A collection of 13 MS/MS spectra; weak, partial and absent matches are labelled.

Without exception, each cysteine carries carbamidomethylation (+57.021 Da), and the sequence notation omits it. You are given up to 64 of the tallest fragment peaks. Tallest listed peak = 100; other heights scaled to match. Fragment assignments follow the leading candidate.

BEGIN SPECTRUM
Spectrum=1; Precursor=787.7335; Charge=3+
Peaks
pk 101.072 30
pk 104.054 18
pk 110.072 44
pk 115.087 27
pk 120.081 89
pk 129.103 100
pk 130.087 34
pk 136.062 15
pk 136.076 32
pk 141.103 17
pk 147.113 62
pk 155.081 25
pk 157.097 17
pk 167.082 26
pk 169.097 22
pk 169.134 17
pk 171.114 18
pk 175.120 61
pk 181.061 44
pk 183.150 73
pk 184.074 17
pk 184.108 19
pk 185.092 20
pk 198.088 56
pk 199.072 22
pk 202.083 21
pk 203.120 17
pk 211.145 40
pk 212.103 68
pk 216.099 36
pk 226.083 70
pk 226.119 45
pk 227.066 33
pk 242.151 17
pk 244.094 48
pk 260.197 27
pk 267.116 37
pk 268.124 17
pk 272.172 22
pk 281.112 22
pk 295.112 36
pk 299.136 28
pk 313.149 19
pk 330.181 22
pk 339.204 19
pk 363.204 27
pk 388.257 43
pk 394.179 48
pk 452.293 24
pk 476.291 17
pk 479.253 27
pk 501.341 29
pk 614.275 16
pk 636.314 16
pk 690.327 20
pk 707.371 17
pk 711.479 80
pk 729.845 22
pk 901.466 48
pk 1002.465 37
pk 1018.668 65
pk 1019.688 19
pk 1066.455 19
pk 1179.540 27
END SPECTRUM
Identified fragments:
147.113 → y1
260.197 → y2
388.257 → y4
501.341 → y5
711.479 → y7
1018.668 → y10
244.094 → b2
129.103 → y1-H2O
130.087 → y1-NH3
226.083 → b2-H2O
227.066 → b2-NH3
101.072 → a1
216.099 → a2
313.149 → a3
242.151 → IGA internal
120.081 → imm. F
Potential peptides:
- QDPNTTEFRSS[Phospho]PPIPIIGALK (confidence 0.65)
- QDPNTTEFRS[Phospho]SPPIPIIGALK (confidence 0.10)
- QDPNT[Phospho]TEFRSSPPIPIIGALK (confidence 0.10)
- QDPNTT[Phospho]EFRSSPPIPIIGALK (confidence 0.05)
Positional isomers that this scan does not fully resolve.

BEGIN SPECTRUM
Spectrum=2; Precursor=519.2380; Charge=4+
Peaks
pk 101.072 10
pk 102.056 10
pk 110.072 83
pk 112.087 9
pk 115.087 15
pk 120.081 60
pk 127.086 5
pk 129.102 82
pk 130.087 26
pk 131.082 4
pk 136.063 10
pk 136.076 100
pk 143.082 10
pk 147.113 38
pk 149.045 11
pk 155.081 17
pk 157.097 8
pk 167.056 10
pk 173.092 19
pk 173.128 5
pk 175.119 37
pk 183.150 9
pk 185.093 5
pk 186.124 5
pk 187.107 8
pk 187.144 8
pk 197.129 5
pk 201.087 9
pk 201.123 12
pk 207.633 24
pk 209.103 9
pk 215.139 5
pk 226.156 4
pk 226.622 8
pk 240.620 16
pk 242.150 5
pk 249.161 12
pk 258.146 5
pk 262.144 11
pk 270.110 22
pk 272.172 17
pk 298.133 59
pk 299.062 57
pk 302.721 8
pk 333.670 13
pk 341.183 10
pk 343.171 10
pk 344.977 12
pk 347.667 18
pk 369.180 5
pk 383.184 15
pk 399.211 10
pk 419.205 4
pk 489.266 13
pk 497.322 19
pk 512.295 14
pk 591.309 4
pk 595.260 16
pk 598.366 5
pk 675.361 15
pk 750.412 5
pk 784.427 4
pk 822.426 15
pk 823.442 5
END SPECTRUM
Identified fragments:
175.119 → y1
272.172 → y2
497.322 → y4
249.161 → y4++
598.366 → y5
784.427 → y7
262.144 → y7+++
343.171 → b3
240.620 → b4++
595.260 → b5
298.133 → b5++
347.667 → b6++
383.184 → b7++
242.150 → VAA internal
102.056 → imm. E
110.072 → imm. H
112.087 → imm. R-NH3
Potential peptides:
- RADHDVAAAS[Phospho]SEGETPKPR (confidence 0.60)
- RADHDVAAASS[Phospho]EGETPKPR (confidence 0.40)
Positional isomers that this scan does not fully resolve.

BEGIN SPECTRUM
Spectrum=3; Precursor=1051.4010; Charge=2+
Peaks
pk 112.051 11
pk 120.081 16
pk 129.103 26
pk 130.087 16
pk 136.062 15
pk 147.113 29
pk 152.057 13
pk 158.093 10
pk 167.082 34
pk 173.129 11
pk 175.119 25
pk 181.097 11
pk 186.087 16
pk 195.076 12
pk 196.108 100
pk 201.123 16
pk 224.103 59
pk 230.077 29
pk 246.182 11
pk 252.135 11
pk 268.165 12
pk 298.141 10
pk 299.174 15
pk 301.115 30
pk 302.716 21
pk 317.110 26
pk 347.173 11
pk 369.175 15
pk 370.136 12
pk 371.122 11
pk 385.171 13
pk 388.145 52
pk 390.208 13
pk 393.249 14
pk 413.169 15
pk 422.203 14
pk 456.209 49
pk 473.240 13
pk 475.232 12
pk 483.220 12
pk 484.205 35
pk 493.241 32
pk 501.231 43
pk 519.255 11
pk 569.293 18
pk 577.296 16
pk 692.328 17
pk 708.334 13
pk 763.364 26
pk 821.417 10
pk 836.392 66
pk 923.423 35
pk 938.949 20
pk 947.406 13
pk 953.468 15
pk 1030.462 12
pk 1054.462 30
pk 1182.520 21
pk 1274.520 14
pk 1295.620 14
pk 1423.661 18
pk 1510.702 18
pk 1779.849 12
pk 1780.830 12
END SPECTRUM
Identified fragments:
147.113 → y1
246.182 → y2
393.249 → y3
201.123 → b2
501.231 → b5
129.103 → y1-H2O
130.087 → y1-NH3
577.296 → y5-H3PO4
692.328 → y6-H3PO4
763.364 → y7-H3PO4
298.141 → b3-H2O
413.169 → b4-NH3
483.220 → b5-H2O
484.205 → b5-NH3
173.129 → a2
299.174 → NAI internal
301.115 → DNA internal
317.110 → SDN internal
388.145 → SDNA internal
120.081 → imm. F
Potential peptides:
- LSDNAIDETS[Phospho]DADS[Phospho]DFVK (confidence 0.85)
- LSDNAIDET[Phospho]SDADS[Phospho]DFVK (confidence 0.05)
Positional isomers that this scan does not fully resolve.

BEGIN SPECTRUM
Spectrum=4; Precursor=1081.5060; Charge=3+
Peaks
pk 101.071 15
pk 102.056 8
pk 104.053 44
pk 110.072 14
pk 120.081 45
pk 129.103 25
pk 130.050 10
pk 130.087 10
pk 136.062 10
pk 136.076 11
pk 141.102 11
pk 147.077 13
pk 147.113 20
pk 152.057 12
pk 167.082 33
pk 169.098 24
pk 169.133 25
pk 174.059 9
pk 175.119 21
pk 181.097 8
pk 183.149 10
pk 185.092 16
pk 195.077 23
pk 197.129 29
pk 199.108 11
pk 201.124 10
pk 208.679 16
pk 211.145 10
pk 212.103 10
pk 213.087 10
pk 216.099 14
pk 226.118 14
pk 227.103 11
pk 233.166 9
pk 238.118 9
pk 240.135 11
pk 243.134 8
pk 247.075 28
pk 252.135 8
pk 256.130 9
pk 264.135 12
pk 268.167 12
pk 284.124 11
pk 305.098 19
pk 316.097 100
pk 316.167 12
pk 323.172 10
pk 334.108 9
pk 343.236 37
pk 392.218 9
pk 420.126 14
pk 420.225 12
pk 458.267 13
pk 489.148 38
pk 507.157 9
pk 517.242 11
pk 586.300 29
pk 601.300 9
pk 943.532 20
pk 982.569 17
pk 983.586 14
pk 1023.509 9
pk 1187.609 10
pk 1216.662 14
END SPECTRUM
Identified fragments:
147.113 → y1
343.236 → y3
458.267 → y4
943.532 → y9
1216.662 → y12
174.059 → b1
305.098 → b2
420.126 → b3
507.157 → b4
129.103 → y1-H2O
130.087 → y1-NH3
489.148 → b4-H2O
284.124 → PDA internal
316.097 → MDS-H2O internal
316.167 → PFA internal
323.172 → PPQ internal
334.108 → MDS internal
420.225 → PPPQ internal
601.300 → PFAAVD internal
101.071 → imm. Q
104.053 → imm. M
120.081 → imm. F
Potential peptides:
- [Acetyl]-MMDSVPS[Phospho]PPPQPSPDANGVATTPFAAVDPVK (confidence 0.55)
- [Acetyl]-MMDSVPSPPPQPS[Phospho]PDANGVATTPFAAVDPVK (confidence 0.30)
Positional isomers that this scan does not fully resolve.

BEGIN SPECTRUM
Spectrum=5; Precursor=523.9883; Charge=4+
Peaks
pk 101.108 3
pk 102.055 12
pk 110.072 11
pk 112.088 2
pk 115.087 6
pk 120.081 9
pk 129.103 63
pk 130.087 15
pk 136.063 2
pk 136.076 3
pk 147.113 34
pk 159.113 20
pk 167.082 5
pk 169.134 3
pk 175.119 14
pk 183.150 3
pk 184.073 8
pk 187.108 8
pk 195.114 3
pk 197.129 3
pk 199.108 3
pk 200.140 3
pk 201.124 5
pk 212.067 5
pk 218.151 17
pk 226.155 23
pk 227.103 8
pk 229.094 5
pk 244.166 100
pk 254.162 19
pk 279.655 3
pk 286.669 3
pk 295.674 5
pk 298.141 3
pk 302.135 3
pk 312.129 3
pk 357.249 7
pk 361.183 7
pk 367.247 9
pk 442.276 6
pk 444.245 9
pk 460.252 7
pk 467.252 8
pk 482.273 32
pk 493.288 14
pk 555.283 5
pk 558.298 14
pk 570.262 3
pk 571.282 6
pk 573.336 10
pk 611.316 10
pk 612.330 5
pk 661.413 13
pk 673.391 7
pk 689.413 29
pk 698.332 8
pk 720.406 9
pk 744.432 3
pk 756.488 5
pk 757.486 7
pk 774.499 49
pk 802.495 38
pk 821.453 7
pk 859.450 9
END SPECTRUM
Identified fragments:
147.113 → y1
218.151 → y2
444.245 → y4
571.282 → y10++
254.162 → b2
367.247 → b3
482.273 → b4
611.316 → b5
129.103 → y1-H2O
130.087 → y1-NH3
200.140 → y2-H2O
201.124 → y2-NH3
555.283 → y5-NH3
175.119 → b3-H2O++
298.141 → PEA internal
570.262 → PSRND internal
101.108 → imm. K
102.055 → imm. E
112.088 → imm. R-NH3
Potential peptides:
- RPLDESSS[Phospho]PSRNDQPEAK (confidence 0.60)
- RPLDESS[Phospho]SPSRNDQPEAK (confidence 0.15)
- RPLDES[Phospho]SSPSRNDQPEAK (confidence 0.10)
Positional isomers that this scan does not fully resolve.

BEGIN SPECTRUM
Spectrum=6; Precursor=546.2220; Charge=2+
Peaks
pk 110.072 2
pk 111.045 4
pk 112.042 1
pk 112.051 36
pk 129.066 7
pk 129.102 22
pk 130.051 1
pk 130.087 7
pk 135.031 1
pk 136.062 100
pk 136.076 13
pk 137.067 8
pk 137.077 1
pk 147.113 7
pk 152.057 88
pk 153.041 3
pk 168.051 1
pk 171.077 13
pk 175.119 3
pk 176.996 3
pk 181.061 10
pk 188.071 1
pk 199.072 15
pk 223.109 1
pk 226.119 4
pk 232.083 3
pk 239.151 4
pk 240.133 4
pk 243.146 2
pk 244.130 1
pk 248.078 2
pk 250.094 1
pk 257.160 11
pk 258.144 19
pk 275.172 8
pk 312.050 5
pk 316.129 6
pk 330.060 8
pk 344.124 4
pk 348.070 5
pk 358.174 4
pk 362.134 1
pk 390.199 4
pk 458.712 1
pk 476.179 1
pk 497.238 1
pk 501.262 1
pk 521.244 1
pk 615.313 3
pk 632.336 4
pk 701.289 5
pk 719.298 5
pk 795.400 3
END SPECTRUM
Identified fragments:
147.113 → y1
275.172 → y2
390.199 → y3
632.336 → y5
795.400 → y6
130.051 → b1
129.102 → y1-H2O
130.087 → y1-NH3
257.160 → y2-H2O
258.144 → y2-NH3
615.313 → y5-NH3
199.072 → b2-H3PO4
362.134 → b3-H3PO4
476.179 → b4-H3PO4
719.298 → b6-H3PO4
497.238 → prec-H3PO4++
136.076 → imm. Y
Potential peptides:
- [Acetyl]-SS[Phospho]YNKDQK (confidence 0.55)
- [Acetyl]-S[Phospho]SYNKDQK (confidence 0.40)
Positional isomers that this scan does not fully resolve.

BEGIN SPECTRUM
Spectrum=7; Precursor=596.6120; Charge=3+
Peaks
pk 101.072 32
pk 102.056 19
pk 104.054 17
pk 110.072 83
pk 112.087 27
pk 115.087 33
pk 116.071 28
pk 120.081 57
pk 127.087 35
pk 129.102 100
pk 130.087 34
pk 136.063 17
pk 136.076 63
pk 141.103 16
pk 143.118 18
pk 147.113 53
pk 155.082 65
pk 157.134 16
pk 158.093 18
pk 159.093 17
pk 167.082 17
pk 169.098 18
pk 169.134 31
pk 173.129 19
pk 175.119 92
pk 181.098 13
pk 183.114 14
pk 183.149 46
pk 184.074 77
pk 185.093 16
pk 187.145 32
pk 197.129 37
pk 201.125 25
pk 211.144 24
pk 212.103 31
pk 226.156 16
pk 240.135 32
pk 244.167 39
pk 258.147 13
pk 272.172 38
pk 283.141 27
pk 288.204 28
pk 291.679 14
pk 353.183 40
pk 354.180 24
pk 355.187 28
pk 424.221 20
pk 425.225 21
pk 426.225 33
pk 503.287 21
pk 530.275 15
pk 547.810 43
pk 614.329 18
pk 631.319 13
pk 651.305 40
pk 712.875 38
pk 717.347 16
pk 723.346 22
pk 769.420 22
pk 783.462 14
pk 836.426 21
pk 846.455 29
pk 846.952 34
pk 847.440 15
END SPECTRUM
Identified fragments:
175.119 → y1
651.305 → y7
847.440 → y9
424.221 → y9++
158.093 → y1-NH3
291.679 → b5-H3PO4++
104.054 → imm. M
112.087 → imm. R-NH3
Potential peptides:
- RRSS[Phospho]LM[Oxidation]NPVGASSSSR (confidence 0.55)
- RRS[Phospho]SLM[Oxidation]NPVGASSSSR (confidence 0.35)
Positional isomers that this scan does not fully resolve.

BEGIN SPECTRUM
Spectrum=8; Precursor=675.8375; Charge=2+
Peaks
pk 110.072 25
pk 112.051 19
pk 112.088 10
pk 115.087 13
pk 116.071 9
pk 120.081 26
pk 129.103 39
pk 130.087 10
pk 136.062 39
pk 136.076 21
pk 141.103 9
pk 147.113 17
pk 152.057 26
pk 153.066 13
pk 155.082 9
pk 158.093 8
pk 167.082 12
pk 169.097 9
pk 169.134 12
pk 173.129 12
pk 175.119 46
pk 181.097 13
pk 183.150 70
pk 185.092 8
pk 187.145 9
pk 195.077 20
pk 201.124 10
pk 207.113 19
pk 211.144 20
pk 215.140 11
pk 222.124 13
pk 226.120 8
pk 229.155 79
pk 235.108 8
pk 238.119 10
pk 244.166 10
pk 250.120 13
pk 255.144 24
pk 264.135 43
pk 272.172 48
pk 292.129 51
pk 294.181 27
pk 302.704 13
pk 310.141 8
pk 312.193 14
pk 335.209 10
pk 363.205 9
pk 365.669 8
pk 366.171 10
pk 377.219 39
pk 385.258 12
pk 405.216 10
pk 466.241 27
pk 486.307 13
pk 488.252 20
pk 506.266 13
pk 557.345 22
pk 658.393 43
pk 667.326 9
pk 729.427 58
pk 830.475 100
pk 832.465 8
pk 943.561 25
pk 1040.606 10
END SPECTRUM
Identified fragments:
175.119 → y1
272.172 → y2
385.258 → y3
486.307 → y4
557.345 → y5
658.393 → y6
729.427 → y7
830.475 → y8
943.561 → y9
1040.606 → y10
158.093 → y1-NH3
255.144 → y2-NH3
310.141 → b3-H3PO4
667.326 → prec-NH3++
294.181 → PIT-H2O internal
312.193 → PIT internal
112.088 → imm. R-NH3
Potential peptides:
- [Acetyl]-ST[Phospho]PITATATLPR (confidence 0.80)
- [Acetyl]-S[Phospho]TPITATATLPR (confidence 0.15)
Positional isomers that this scan does not fully resolve.

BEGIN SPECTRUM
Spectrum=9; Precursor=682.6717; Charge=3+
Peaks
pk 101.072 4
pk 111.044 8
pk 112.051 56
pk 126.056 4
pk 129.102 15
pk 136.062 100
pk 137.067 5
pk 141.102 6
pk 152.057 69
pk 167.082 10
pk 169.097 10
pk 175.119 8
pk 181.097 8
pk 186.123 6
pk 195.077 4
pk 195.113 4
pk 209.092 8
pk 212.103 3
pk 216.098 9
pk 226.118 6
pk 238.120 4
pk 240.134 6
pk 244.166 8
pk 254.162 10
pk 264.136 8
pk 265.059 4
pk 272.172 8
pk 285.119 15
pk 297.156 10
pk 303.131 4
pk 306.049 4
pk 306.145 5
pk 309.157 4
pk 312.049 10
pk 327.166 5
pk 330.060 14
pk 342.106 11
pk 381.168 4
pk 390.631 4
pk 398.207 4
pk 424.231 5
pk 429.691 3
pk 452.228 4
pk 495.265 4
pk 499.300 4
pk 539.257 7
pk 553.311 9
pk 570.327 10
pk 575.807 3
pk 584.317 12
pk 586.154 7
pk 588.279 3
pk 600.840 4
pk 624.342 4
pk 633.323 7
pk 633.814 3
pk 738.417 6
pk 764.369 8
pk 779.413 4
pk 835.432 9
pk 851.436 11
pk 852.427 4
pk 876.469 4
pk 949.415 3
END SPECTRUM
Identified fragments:
244.166 → y2
570.327 → y5
738.417 → y7
835.432 → y16++
209.092 → b2
306.145 → b3
129.102 → y1-H2O
624.342 → y6-NH3
588.279 → b6-H2O
181.097 → a2
101.072 → imm. Q
Potential peptides:
- [Gln->pyro-Glu]-QPPAQTAKPAAPS[Phospho]PAPTQPK (confidence 0.90)
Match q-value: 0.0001

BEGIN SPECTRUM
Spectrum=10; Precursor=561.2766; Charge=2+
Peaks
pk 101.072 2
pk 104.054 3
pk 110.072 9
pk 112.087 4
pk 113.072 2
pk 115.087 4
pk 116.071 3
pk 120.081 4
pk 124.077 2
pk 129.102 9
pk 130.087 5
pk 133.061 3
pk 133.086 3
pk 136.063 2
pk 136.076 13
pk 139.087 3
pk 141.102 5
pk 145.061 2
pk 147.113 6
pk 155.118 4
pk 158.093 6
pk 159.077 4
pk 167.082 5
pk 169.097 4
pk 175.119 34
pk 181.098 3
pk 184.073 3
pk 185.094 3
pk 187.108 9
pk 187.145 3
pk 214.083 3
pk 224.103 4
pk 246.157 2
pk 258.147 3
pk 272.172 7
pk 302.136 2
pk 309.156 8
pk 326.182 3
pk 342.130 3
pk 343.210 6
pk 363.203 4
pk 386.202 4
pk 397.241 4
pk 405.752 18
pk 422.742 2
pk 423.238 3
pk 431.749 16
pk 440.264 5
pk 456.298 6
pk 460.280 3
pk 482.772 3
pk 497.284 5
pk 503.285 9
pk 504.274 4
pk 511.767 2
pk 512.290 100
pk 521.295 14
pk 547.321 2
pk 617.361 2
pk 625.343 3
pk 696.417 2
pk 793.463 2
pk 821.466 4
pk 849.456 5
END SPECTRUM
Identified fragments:
175.119 → y1
246.157 → y2
343.210 → y3
456.298 → y4
405.752 → y7++
145.061 → b2
158.093 → y1-NH3
326.182 → y3-NH3
696.417 → y6-NH3
793.463 → y7-NH3
397.241 → y7-NH3++
440.264 → y8-H3PO4++
214.083 → b3-H3PO4
849.456 → b9-H3PO4
512.290 → prec-H3PO4++
141.102 → PA-CO internal
169.097 → PA internal
112.087 → imm. R-NH3
Potential peptides:
- SGS[Phospho]PTRLPAR (confidence 0.99)
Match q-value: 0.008

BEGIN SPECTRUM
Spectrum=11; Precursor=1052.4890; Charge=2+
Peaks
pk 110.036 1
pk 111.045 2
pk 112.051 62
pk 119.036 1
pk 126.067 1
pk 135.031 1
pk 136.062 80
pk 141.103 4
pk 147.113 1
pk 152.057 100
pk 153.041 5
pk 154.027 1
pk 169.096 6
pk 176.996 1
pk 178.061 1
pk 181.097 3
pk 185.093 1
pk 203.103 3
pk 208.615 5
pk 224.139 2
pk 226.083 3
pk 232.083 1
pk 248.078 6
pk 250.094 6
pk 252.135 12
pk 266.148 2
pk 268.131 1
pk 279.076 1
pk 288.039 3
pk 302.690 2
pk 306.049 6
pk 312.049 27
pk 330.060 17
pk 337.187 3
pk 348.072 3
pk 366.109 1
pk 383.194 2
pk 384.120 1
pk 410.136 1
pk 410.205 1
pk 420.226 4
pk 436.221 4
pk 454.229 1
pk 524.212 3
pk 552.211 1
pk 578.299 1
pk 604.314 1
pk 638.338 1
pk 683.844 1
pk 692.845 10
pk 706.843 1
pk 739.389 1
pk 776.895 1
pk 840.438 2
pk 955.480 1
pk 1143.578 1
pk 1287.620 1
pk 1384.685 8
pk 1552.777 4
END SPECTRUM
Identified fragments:
147.113 → y1
638.338 → y6
739.389 → y7
840.438 → y8
1143.578 → y11
1287.620 → y13
1384.685 → y14
692.845 → y14++
1552.777 → y16
776.895 → y16++
203.103 → b2
384.120 → b3
552.211 → b5
683.844 → y14-H2O++
185.093 → b2-H2O
366.109 → b3-H2O
383.194 → b4-H3PO4
454.229 → b5-H3PO4
524.212 → a5
Potential peptides:
- TTT[Phospho]PAPAPGSTTTTTSTTTTK (confidence 0.80)

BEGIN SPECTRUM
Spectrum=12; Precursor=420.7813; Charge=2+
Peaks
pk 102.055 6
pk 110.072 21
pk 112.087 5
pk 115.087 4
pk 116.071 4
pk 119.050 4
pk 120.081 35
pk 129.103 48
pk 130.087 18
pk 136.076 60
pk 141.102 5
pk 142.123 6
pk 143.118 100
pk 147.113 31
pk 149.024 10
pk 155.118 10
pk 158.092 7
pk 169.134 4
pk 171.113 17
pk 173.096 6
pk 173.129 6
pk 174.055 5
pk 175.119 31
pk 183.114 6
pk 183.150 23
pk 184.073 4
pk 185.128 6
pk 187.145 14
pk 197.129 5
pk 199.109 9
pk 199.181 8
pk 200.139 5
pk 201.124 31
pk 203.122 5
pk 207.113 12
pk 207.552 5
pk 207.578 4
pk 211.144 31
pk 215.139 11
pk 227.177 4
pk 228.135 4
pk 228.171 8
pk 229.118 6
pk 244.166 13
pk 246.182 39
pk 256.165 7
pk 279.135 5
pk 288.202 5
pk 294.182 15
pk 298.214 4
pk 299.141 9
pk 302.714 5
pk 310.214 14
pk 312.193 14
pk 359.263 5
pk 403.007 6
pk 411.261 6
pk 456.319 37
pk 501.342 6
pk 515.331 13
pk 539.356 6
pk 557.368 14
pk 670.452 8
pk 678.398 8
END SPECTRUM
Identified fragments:
147.113 → y1
246.182 → y2
359.263 → y3
557.368 → y5
185.128 → b2
129.103 → y1-H2O
130.087 → y1-NH3
228.171 → y2-H2O
539.356 → y5-H2O
Potential peptides:
- AIVPTLVK (confidence 0.90)
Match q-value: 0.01

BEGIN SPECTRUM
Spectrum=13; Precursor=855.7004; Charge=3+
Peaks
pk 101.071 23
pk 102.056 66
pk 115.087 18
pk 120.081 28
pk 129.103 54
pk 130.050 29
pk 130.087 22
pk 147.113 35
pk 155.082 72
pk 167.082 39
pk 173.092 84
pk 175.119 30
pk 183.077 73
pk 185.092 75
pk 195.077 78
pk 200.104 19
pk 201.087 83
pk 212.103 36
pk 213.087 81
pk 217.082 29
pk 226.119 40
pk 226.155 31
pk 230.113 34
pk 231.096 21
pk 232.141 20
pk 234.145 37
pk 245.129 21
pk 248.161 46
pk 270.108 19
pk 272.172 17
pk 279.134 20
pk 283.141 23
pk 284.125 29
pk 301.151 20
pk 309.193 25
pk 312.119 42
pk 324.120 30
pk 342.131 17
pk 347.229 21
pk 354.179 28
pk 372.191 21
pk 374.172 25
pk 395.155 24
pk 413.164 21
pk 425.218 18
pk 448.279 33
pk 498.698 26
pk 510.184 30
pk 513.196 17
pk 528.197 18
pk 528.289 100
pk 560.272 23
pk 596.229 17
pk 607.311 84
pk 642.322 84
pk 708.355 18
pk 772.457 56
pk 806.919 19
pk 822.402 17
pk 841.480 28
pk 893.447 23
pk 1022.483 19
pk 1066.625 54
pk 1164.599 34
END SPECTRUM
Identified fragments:
147.113 → y1
234.145 → y2
607.311 → y5
708.355 → y6
822.402 → y7
893.447 → y8
1022.483 → y9
130.050 → b1
231.096 → b2
129.103 → y1-H2O
130.087 → y1-NH3
173.092 → y3-H2O++
213.087 → b2-H2O
342.131 → b3-H2O
513.196 → b5-H2O
102.056 → a1
374.172 → PFE internal
120.081 → imm. F
Potential peptides:
- [Acetyl]-STENGTTDTTLAGT[Phospho]AEANTPFESK (confidence 0.25)
- [Acetyl]-S[Phospho]TENGTTDTTLAGTAEANTPFESK (confidence 0.15)
- [Acetyl]-ST[Phospho]ENGTTDTTLAGTAEANTPFESK (confidence 0.15)
- [Acetyl]-STENGTTDTT[Phospho]LAGTAEANTPFESK (confidence 0.10)
Positional isomers that this scan does not fully resolve.

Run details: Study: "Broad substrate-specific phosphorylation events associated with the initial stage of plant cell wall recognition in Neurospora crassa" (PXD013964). The sample under study is from Neurospora crassa. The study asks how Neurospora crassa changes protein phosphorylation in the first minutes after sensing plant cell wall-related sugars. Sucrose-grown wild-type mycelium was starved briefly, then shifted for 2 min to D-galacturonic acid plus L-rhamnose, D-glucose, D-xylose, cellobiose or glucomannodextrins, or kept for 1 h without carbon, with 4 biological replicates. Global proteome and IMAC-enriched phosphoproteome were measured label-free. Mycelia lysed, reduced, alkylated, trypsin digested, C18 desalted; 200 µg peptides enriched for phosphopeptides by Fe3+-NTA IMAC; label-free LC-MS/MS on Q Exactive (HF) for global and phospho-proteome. Digestion of the proteins employed trypsin.